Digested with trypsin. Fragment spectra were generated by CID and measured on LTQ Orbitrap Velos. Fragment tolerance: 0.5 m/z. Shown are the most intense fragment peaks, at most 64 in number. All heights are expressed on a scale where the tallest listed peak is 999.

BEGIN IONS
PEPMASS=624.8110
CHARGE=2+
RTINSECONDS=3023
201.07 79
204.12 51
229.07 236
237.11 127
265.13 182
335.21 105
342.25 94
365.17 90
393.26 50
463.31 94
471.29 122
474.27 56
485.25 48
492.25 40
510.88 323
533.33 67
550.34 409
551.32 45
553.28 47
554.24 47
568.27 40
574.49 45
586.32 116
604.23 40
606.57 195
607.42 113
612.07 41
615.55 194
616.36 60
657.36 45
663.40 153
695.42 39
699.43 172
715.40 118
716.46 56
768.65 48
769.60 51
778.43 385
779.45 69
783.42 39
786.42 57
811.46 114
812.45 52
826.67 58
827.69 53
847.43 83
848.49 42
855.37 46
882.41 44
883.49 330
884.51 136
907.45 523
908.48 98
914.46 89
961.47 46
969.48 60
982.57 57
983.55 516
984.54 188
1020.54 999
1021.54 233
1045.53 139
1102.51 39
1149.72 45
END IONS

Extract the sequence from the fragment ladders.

The precursor, m/z 624.8110 with charge state 2+, has neutral mass 1247.607 Da.

y ions in order from the C-terminus, measured from water plus a proton (19.018):
y2 204.12: +185.10 = a gap that may be A + N, or G + K/Q (this step gives no order)
y3 335.21: +131.09 = M
y4 463.31: +128.10 = K/Q
y5 550.34: +87.03 = S
y6 663.40: +113.06 = L/I
y7 778.43: +115.03 = D
y8 907.45: +129.02 = E
y9 1020.54: +113.09 = L/I
y10 1149.72: +129.18 = E
From: last y ion; to: whole peptide (MH+); difference: 98.89 = V

The b-ion series, read from the N-terminus, with a start of 1.007 (one proton):
b2 229.07: +228.06 = a gap that may be D + L/I, or E + V, or M + P, or N + N (this step gives no order)
b3 342.25: +113.18 = L/I
b4 471.29: +129.04 = E
b5 586.32: +115.03 = D
b6 699.43: +113.11 = L/I
b7 786.42: +86.99 = S
b8 914.46: +128.04 = K/Q
b9 1045.53: +131.07 = M
b10 1102.51: +56.98 = G
The whole peptide (MH+ - H2O) lies 128.09 above the last b ion, matching K/Q

The matched peptide is VEIEDISQMGK, calculated mass 1247.607 Da. Note that the steps do not separate L from I or K from Q.

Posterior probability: 0.99
Ion assignments: {"a2": 201.07, "y2": 204.12, "b2": 229.07, "y3": 335.21, "b3": 342.25, "y4": 463.31, "b4": 471.29, "y9(2+)": 510.88, "y5-17": 533.33, "y5": 550.34, "y5+i": 551.32, "b5-18": 568.27, "b5": 586.32, "y6": 663.40, "b6": 699.43, "y7": 778.43, "y7+i": 779.45, "b7": 786.42, "y8": 907.45, "y8+i": 908.48, "b8": 914.46, "y9": 1020.54, "y9+i": 1021.54, "b9": 1045.53, "b10": 1102.51, "y10": 1149.72}